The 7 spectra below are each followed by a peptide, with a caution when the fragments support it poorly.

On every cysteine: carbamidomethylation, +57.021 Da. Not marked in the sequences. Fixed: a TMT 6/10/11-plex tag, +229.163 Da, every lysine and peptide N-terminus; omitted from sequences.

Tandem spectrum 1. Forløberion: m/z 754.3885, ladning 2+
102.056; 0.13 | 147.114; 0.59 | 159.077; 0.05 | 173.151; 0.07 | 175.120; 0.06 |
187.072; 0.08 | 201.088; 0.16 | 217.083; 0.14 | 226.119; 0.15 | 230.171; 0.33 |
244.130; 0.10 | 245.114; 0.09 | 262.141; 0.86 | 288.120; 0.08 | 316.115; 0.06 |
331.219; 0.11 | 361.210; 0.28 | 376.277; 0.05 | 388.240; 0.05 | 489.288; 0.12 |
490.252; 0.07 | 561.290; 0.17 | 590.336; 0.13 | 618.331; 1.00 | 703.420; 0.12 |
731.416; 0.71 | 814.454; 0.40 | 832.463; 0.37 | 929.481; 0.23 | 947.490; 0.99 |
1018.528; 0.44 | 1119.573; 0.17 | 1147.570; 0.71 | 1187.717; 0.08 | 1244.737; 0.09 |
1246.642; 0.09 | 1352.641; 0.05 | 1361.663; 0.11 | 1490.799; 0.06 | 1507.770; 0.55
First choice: not identified
Observed mass: 1506.762 Da

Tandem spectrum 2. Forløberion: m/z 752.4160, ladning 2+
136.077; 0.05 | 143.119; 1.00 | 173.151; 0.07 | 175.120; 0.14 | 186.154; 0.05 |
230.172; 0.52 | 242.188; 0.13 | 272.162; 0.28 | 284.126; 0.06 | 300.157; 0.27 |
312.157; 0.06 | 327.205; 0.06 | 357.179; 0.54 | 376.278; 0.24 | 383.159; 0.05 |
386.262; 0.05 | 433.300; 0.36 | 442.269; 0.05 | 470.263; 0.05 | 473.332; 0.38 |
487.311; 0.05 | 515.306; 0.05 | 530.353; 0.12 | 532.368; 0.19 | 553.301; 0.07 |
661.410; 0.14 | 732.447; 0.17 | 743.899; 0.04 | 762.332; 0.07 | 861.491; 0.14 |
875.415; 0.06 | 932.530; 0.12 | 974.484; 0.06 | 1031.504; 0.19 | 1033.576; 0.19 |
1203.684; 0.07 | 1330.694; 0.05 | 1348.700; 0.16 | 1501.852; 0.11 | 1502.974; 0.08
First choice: GVESWQDPK
Posterior probability: 0.55
Lower-ranked matches: AGECDLVPGK [0.05]
Observed mass: 1502.817 Da
Peak identities for the leading candidate:
ion	m/z
tag ion	230.172
y1	376.278
b2	386.262
y2	473.332
a3	487.311
b3	515.306
p-NH3 2+	743.899
b7	1031.504

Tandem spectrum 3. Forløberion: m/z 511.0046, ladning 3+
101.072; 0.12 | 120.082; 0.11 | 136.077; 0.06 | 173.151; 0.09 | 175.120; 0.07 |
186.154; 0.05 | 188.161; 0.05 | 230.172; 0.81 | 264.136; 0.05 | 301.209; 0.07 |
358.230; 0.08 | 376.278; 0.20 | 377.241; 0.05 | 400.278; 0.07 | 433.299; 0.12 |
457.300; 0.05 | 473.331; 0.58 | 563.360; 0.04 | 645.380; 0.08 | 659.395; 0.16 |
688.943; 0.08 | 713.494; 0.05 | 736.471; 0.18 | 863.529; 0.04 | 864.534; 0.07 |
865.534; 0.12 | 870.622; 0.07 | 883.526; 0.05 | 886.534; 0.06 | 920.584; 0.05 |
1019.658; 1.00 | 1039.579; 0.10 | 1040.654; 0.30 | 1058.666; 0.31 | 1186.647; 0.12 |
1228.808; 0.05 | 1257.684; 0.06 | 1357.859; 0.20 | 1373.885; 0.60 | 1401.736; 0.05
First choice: AVKGMLPK
Posterior probability: 0.60
Lower-ranked matches: none found
Observed mass: 1529.992 Da
Peak identities:
ion	m/z
tag ion	230.172
b1	301.209
y1	376.278
b2	400.278
y2	473.331

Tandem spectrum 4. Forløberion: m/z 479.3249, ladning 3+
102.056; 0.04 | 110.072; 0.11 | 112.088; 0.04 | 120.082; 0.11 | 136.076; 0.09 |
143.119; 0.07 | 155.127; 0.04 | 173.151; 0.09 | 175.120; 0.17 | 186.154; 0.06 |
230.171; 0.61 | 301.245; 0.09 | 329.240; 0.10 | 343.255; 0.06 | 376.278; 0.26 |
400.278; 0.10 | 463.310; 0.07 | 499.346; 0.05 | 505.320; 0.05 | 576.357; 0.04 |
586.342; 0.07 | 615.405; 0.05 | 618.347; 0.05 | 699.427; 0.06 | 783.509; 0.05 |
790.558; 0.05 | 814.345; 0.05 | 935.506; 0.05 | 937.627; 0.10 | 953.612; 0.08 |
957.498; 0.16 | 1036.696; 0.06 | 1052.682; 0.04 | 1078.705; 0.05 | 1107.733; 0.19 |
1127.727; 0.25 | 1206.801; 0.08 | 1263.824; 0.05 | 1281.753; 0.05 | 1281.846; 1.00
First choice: VAVFGKK
Posterior probability: 0.85
Lower-ranked matches: none found
Formula: C60[13C]12H121N12[15N]3O14; Bond coverage: 5 of 6; Organism: Cupriavidus necator; Observed mass: 1434.953 Da; Residues the ladder does not order: G5-K6
Peak identities:
ion	m/z
imm(F)	120.082
tag ion	230.171
a1	301.245
b1	329.240
y1	376.278
b2	400.278
b3	499.346
y3	790.558
y4	937.627
y5	1036.696
y6	1107.733

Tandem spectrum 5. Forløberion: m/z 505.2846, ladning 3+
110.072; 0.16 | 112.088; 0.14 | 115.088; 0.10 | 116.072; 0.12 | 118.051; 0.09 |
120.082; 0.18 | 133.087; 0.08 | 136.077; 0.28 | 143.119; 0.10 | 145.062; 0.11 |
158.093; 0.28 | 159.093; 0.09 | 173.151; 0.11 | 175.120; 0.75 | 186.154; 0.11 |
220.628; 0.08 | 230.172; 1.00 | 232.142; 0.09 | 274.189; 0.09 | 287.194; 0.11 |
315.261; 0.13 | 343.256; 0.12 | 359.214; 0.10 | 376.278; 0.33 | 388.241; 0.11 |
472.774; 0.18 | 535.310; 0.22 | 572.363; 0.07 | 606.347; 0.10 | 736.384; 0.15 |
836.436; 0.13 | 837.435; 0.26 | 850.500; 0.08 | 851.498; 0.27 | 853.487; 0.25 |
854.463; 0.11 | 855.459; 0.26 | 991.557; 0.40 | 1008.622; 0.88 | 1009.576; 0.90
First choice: unidentified
Observed mass: 1512.832 Da

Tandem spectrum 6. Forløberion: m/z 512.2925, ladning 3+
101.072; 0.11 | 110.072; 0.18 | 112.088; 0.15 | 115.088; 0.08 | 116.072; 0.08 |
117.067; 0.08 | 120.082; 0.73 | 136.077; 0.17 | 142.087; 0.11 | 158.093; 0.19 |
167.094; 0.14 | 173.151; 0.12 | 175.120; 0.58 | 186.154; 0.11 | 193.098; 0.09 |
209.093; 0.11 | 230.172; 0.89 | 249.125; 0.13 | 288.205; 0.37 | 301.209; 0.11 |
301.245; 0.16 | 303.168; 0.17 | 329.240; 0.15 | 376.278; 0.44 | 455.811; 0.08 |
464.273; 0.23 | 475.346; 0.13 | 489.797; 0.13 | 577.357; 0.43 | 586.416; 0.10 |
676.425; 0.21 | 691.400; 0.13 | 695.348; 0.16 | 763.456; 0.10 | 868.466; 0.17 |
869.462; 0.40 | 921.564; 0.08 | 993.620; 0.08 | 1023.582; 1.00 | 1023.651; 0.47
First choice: unknown
Observed mass: 1533.856 Da

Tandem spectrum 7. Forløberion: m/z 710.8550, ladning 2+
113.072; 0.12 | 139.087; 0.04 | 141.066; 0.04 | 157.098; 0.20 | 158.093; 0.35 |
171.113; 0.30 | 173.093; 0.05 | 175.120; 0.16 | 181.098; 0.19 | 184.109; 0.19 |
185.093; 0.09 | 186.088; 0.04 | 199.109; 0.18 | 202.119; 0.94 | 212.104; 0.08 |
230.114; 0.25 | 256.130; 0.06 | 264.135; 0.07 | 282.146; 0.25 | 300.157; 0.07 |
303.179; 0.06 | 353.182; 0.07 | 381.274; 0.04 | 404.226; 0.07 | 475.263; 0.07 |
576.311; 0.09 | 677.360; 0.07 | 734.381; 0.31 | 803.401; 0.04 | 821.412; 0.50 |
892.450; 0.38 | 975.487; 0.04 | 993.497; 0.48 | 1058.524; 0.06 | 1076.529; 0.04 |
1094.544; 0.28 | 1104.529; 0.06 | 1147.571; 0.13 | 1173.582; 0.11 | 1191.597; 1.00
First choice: unknown
Observed mass: 1419.695 Da

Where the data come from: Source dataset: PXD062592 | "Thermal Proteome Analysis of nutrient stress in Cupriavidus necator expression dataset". Sample source (organism): Cupriavidus necator H16. Enzyme: trypsin. Instrument | Q Exactive. Multiply charged fragments may be listed at their singly charged m/z, since the data were charge-deconvoluted.